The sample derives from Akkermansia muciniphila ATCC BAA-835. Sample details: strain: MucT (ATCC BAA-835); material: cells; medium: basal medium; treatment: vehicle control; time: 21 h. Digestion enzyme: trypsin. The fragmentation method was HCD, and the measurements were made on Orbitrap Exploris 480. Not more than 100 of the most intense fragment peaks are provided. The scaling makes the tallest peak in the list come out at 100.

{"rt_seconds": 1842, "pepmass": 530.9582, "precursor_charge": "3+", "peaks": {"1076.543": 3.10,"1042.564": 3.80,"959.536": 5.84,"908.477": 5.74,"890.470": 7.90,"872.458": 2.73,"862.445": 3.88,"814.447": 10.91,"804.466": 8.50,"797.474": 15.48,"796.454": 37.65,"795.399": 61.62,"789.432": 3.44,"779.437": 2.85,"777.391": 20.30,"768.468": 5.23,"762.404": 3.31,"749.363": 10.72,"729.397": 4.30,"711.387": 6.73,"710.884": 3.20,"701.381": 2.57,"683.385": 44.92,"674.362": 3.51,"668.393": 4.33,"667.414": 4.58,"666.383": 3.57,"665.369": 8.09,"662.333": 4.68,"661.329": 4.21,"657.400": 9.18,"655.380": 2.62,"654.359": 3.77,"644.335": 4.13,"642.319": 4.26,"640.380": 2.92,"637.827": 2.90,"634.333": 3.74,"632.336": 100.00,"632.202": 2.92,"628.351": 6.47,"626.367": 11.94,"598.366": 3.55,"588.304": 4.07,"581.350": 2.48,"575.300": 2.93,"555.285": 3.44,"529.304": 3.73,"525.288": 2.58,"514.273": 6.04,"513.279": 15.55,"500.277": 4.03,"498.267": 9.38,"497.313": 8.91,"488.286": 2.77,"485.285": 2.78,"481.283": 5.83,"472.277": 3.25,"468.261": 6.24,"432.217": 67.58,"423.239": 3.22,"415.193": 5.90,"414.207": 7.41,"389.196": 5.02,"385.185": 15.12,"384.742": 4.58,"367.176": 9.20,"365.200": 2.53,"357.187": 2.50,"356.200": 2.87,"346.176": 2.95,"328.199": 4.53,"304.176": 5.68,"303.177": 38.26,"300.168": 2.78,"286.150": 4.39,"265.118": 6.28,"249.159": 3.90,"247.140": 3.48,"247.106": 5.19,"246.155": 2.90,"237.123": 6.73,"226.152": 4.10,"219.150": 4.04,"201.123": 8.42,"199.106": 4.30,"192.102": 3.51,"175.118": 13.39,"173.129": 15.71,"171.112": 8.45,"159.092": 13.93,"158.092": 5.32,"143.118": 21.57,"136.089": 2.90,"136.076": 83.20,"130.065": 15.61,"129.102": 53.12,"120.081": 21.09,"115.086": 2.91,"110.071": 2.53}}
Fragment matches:
136.076 immonium Y
143.118 a2
158.092 y1-NH3
159.092 immonium W
171.112 b2
173.129 internal TV-CO
175.118 y1
199.106 internal PT
201.123 internal TV
237.123 internal YT-CO
246.155 y2
247.106 internal YT-H2O
249.159 b5++
265.118 internal YT
286.150 y3-NH3
300.168 internal WL
303.177 y3
367.176 internal PTW-H2O
385.185 internal PTW
389.196 y7-H2O++
414.207 y4-H2O
415.193 y4-NH3
432.217 y4
497.313 b5
498.267 internal PTWL
513.279 y5-H2O
525.288 precursor-NH3+++
632.336 y6
637.827 y11-H2O++
661.329 internal PTWLY
665.369 b6-H2O
683.385 b6
710.884 y12++
777.391 y7-H2O
779.437 b7-NH3
795.399 y7
890.470 y8-H2O
908.477 y8
959.536 b8
1042.564 b9-H2O
1076.543 y9-H2O
Ranked matches:
  GIKPTWLYTVEGAR (prob. 99%)
Mods: none
Molecular formula: C74H115N19O20
Theoretical neutral mass: 1589.8566 Da
Mass error: -2.4 ppm
Intensity explained: 64%